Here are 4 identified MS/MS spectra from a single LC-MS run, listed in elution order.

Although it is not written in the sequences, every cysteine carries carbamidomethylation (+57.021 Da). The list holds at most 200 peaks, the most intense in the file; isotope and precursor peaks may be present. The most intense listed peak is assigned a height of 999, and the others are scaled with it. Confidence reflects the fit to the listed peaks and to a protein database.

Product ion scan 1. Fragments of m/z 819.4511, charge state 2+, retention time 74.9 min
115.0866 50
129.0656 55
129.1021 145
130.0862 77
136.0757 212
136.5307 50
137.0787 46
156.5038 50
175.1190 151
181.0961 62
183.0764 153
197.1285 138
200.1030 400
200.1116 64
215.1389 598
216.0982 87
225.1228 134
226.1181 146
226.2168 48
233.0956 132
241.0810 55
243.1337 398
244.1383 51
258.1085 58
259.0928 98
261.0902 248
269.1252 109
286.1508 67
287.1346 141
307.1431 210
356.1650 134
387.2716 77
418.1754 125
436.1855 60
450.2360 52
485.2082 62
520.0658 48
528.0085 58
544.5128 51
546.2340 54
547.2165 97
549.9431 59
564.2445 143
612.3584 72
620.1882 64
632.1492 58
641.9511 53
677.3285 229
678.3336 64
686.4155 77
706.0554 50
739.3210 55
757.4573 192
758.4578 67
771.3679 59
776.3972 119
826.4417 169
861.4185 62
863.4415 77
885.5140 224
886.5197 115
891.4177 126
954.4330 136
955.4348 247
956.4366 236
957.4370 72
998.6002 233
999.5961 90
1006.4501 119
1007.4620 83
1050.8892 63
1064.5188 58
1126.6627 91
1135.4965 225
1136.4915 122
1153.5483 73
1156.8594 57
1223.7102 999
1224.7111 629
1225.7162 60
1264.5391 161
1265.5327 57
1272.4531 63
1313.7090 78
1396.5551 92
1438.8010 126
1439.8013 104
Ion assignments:
mz,ion
175.12,y1
183.08,b2-NH3
200.10,b2
258.11,int(AGE)
269.13,b3-H2O
287.13,b3
387.27,y3
612.36,y11++
686.42,y6
757.46,y7
758.46,y7 13C
863.44,b8-H2O
885.51,y8
886.52,y8 13C
998.60,y9
999.60,y9 13C
1126.66,y10
1223.71,y11
1224.71,y11 13C
1225.72,y11 13C2
1438.80,y13
1439.80,y13 13C
Possible sequences:
* AQSQPQLQAGEILVR (99%)
Chemical formula: C70H120N22O23
Monoisotopic mass: 1636.8897 Da
Explained intensity: 37%
Bonds covered: 10 of 14
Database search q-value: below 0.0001
Measured neutral mass: 1636.888 Da
Stretches of unproven order: A1-Q2, G10-I12, L13-V14

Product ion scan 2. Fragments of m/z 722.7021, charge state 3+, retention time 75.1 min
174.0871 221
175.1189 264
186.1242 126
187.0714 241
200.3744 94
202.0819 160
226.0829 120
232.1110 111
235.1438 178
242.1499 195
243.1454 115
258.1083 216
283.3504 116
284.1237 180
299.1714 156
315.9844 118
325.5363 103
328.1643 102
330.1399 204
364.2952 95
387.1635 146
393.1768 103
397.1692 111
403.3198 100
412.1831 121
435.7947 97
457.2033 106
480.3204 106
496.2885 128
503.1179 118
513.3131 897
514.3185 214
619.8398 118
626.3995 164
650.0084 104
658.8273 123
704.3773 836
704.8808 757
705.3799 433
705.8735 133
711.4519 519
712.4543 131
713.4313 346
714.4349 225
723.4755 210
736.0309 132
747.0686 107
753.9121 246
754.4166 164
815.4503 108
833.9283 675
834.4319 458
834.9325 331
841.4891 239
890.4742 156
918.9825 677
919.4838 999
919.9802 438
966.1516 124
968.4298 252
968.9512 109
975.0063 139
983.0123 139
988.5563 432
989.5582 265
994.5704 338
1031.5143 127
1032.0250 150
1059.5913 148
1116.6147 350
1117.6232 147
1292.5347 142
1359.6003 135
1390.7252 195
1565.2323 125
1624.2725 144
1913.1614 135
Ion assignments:
mz,ion
174.09,a2
175.12,y1
202.08,b2
284.12,int(PGE)
299.17,int(QGL)
330.14,b3
387.16,b4
480.32,int(PGLLV)
704.38,y13++
704.88,y13++ 13C
705.38,y13++ 13C2
711.45,y7
712.45,y7 13C
753.91,y14++
754.42,y14++ 13C
833.93,y15++
834.43,y15++ 13C
834.93,y15++ 13C2
890.47,y16++
918.98,y17++
919.48,y17++ 13C
919.98,y17++ 13C2
983.01,y18++
994.57,y10
1390.73,y13-NH3
Possible sequences:
* NSQGLCVPCRPGEPGLLVGR (90%)
Chemical formula: C90H152N30O28S2
Monoisotopic mass: 2165.0834 Da
Explained intensity: 50%
Bonds covered: 9 of 19
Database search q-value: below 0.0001
Measured neutral mass: 2165.084 Da
Stretches of unproven order: N1-S2, P8-R10, P11-E13, P14-G19

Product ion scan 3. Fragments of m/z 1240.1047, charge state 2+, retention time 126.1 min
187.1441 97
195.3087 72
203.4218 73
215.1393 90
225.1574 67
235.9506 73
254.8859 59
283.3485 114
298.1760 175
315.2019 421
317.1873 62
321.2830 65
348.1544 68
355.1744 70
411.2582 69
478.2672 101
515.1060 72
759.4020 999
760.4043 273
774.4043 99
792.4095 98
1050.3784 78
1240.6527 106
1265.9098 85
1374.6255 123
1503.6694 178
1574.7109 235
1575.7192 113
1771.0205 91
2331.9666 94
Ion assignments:
mz,ion
187.14,a2
215.14,b2
298.18,b3-H2O
315.20,y3
348.15,int(PSY)
411.26,b4-H2O
478.27,y4
759.40,y7
760.40,y7 13C
774.40,b7-H2O
792.41,b7
1374.63,y14
1503.67,y15
1574.71,y16
1575.72,y16 13C
Possible sequences:
* TLTLTDFLAEDSGGNNAPPSYPAK (90%)
Chemical formula: C109H167N27O39
Monoisotopic mass: 2478.1914 Da
Explained intensity: 73%
Bonds covered: 8 of 23
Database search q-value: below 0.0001
Measured neutral mass: 2478.195 Da
Stretches of unproven order: T1-L2, T3-F7, D11-A17, P18-S20, P22-K24

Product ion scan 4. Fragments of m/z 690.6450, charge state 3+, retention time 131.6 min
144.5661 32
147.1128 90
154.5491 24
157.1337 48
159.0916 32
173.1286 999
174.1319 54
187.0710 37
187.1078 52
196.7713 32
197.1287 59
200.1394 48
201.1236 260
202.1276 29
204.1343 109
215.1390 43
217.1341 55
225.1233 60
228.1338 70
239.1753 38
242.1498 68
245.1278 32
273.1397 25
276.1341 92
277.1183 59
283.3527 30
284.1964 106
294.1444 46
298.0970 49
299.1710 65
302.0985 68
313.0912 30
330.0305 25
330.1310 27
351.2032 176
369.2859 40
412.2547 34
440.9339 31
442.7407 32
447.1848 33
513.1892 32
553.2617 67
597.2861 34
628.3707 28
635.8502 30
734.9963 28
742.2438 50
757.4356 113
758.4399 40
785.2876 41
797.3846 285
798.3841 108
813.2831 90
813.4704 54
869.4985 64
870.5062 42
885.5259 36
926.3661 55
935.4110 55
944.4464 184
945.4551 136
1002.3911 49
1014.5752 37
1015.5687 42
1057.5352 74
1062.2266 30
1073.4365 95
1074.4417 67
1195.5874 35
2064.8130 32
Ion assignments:
mz,ion
147.11,y1
173.13,a2
174.13,a2 13C
187.07,int(AD)
187.11,y2-NH3
201.12,b2
202.13,b2 13C
204.13,y2
217.13,int(FP-CO)
245.13,int(FP)
298.10,int(CH)
302.10,int(ADD)
330.13,int(DDV)
351.20,y3
447.18,int(PFSD)
553.26,y5
797.38,y7
798.38,y7 13C
935.41,y16++
944.45,y8
945.46,y8 13C
1057.54,y9
Possible sequences:
* SLADDVDCHIFPFSDFGK (90%)
Chemical formula: C93H132N22O30S
Monoisotopic mass: 2068.9200 Da
Explained intensity: 56%
Bonds covered: 8 of 17
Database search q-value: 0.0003
Measured neutral mass: 2068.913 Da
Stretches of unproven order: S1-L2, A3-H9, P12-F13, S14-D15

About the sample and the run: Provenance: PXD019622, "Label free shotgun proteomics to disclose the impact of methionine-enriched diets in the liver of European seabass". The sample derives from Dicentrarchus labrax. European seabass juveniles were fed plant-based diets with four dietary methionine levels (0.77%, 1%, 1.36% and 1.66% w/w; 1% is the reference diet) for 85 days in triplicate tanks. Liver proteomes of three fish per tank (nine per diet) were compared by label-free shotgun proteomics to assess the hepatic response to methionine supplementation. Experimental condition: material: liver; time: 85 days of feeding. The protease here was trypsin. Measurements were performed with Q Exactive as the instrument.